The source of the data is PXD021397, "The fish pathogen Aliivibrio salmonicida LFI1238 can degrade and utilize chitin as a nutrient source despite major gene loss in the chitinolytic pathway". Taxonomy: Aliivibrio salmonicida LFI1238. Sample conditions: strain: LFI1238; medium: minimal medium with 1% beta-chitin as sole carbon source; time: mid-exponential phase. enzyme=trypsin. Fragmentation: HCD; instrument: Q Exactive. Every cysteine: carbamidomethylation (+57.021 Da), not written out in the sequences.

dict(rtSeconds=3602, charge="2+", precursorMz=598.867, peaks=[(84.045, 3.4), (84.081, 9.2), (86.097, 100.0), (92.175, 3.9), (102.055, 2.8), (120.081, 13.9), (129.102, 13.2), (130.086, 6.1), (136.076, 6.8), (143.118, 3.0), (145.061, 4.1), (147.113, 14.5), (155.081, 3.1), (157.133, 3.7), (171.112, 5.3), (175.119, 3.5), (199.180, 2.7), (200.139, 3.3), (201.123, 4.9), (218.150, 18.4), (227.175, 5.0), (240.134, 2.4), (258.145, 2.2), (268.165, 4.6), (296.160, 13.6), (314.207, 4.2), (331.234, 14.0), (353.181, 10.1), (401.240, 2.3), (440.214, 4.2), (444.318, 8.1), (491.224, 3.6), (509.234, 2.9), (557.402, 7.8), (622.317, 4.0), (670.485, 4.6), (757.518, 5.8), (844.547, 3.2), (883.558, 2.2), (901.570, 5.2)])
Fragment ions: {"y1": 147.113, "y2": 218.150, "y3": 331.234, "y4": 444.318, "y5": 557.402, "y6": 670.485, "y7": 757.518, "y8": 844.547, "y9": 901.570, "b3": 296.160, "b4": 353.181, "b5": 440.214, "y1-H2O": 129.102, "y1-NH3": 130.086, "y2-H2O": 200.139, "y2-NH3": 201.123, "y3-NH3": 314.207, "y9-H2O": 883.558, "b6-H2O": 509.234, "b7-H2O": 622.317, "a1": 84.045, "a2": 155.081, "a3": 268.165, "internal-LG-CO": 143.118, "internal-GS": 145.061, "internal-LG": 171.112, "internal-LL-CO": 199.180, "internal-LL": 227.175, "internal-LGS-H2O": 240.134, "internal-LGS": 258.145, "internal-SSLL": 401.240, "imm(K-NH3)": 84.081, "imm(L/I)": 86.097}
Match: [Gln->pyro-Glu]-QALGSSLLIIAK
Estimated confidence: almost certain, 99%
Modifications: cyclisation to pyroglutamate on the N-terminus
Elemental formula: C55H97N13O16
Monoisotopic mass: 1195.7176 Da
Explained intensity: 89%
Bond coverage: 9 of 11
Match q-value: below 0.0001
Species: Aliivibrio salmonicida
Observed mass: 1195.719 Da
Order taken from the database: Q1-L3